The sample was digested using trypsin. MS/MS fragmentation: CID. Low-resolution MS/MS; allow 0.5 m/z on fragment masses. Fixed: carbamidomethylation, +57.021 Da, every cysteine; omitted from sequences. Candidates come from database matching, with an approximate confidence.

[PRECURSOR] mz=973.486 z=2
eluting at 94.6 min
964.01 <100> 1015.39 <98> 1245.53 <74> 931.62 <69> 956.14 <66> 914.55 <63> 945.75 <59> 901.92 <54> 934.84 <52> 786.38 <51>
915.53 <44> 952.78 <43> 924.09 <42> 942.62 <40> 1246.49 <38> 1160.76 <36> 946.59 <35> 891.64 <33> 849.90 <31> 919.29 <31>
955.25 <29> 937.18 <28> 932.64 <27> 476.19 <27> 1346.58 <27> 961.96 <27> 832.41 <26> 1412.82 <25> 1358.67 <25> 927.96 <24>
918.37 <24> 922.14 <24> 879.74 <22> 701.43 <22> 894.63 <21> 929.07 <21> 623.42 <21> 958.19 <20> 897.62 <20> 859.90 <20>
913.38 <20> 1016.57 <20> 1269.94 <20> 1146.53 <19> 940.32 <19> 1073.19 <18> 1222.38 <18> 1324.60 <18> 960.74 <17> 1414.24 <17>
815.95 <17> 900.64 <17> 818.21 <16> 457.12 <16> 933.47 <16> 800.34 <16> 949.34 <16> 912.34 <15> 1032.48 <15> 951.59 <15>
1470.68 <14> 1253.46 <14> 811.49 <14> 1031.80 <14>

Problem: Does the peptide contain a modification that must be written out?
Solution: No modification to report.

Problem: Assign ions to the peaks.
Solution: {"b4-18": 457.12, "y4": 476.19, "y5 or y10^2": 623.42, "b6": 701.43, "y6": 786.38, "b7": 832.41, "b8-18": 913.38, "y7": 914.55, "y7+i": 915.53, "b8": 931.62, "b8+i": 932.64, "precursor-18^2": 964.01, "y8": 1015.39, "y8+i": 1016.57, "b9": 1032.48, "b10": 1160.76, "y10": 1245.53, "y10+i": 1246.49, "y11": 1358.67, "b12": 1470.68}

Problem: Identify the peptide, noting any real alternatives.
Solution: {"EVMDLIMVTQYFDTIK": "99%"}

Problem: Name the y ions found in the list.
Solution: y4, y6, y7, y8, y10 and y11.

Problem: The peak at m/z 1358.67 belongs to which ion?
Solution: m/z 1358.67 is identified as y11, representing the last 11 residues (IMVTQYFDTIK), charge 1+.

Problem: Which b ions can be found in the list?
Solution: b6, b7, b8, b9, b10 and b12.

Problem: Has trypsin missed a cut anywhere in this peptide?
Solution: No missed cleavages.